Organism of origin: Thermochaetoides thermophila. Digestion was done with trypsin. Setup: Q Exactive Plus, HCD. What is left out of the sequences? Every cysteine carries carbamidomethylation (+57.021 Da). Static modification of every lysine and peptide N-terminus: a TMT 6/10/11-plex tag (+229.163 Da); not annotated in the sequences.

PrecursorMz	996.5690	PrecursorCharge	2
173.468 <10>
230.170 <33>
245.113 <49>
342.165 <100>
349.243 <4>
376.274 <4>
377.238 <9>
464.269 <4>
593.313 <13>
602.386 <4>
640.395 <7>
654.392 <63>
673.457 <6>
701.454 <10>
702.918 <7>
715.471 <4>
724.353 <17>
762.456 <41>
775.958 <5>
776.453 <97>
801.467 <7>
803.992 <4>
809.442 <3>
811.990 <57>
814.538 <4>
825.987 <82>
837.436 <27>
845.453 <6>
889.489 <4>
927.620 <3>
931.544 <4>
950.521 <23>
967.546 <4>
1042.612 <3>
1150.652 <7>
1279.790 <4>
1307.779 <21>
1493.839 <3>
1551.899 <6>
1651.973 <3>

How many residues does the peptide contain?
Residue count: 13.

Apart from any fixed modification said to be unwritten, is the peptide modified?
No, nothing to report.

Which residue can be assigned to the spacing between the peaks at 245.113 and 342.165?
The difference is 97.052, which corresponds to proline (P), residue mass 97.053.

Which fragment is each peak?
245.113  y_2
342.165  y_3
1042.612  y_7
377.238  b_1
464.269  b_2
593.313  b_3
724.353  b_4
837.436  b_5
950.521  b_6
1307.779  b_7
654.392  b_7++
702.918  b_8++
1551.899  b_9
776.453  b_9++
825.987  b_10++
349.243  a_1
809.442  a_5
1279.790  a_7
602.386  int. KPF
701.454  int. KPFV
715.471  int. MLIK
230.170  tag ion

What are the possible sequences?
FSEMLIKPFVPPE
Reliability: very strong